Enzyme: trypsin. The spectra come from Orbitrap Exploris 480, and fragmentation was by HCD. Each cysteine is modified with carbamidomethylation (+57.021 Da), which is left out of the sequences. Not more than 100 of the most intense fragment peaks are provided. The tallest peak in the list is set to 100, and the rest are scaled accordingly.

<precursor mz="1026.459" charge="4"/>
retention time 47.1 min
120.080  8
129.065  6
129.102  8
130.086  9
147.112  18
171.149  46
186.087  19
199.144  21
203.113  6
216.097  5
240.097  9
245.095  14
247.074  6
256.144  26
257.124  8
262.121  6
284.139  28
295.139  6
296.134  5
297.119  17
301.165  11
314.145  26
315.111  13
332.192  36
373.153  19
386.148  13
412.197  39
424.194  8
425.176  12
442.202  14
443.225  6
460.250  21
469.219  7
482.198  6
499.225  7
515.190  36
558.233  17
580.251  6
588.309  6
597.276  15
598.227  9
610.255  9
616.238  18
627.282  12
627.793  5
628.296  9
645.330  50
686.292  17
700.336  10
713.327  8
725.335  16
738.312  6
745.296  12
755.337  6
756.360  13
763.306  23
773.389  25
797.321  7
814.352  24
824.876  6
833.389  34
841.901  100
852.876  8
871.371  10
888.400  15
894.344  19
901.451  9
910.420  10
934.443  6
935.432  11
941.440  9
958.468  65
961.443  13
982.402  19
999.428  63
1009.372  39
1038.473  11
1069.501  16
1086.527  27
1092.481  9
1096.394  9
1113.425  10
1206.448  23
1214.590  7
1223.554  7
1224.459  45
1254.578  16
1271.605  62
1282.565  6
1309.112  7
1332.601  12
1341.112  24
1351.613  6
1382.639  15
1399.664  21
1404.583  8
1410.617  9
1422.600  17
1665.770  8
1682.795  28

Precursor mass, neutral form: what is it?
The m/z less the proton mass (1.00728), all multiplied by 4, is 4101.807 Da.

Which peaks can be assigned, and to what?
841.90 y15++; 958.47 y9; 1271.61 y12; 645.33 y6; 171.15 a2; 412.20 int(QPW); 332.19 y3; 515.19 int(PGCAE); 833.39 y15-NH3++; 1682.80 y15; 284.14 int(PW); 1086.53 y10; 256.14 int(PW-CO); 314.15 int(QGQ); 773.39 y7; 1341.11 y24++; 199.14 b2; 1399.66 y13; 460.25 y4; 186.09 int(QG); 373.15 int(QPM(ox)); 147.11 y1; 616.24 int(PGCAET); 558.23 int(PM(ox)QGQ); 686.29 int(PM(ox)QGQQ); 1422.60 b13; 725.34 int(PWQGQQ); 1069.50 y10-NH3; 1254.58 y12-NH3; 597.28 int(PWQGQ); 1382.64 y13-NH3; 245.10 int(PM(ox)); 442.20 int(QGQQ); 756.36 y7-NH3; 961.44 b9; 386.15 int(PGCA); 315.11 int(PGC); 1332.60 y24-NH3++; 700.34 y13++; 941.44 y9-NH3; 901.45 y8; 130.09 y1-NH3; 1092.48 b10; 713.33 b7; 1665.77 y15-NH3; 120.08 immonium F; 129.10 y1-H2O; 257.12 int(QQ); 1404.58 b13-H2O; 469.22 int(GQPW); 1214.59 y11; 1309.11 y24-CH4SO++; 588.31 y5; 443.23 y4-NH3; 247.07 int(MD); 934.44 y17++; 627.79 y12-NH3++; 216.10 int(SQ)

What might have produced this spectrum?
VVPGCAETFMDSQPM(ox)QGQQQGQPWQGQQGQQGQQGQK
Est. probability: 99%

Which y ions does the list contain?
y1, y3, y4, y5, y6, y7, y8, y9, y10, y11, y12, y13, y15, y17 and y24.

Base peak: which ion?
Peak at m/z 841.901, assigned y15++: the last 15 residues (PWQGQQGQQGQQGQK), charge 2+.

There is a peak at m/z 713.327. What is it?
Identity of m/z 713.327: b7 - the first 7 residues (VVPGCAE), charge 1+.

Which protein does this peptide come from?
11S globulin (DARMORV10_A01P09420.1, A0A816XM00, Brassica napus), residues 109 to 145.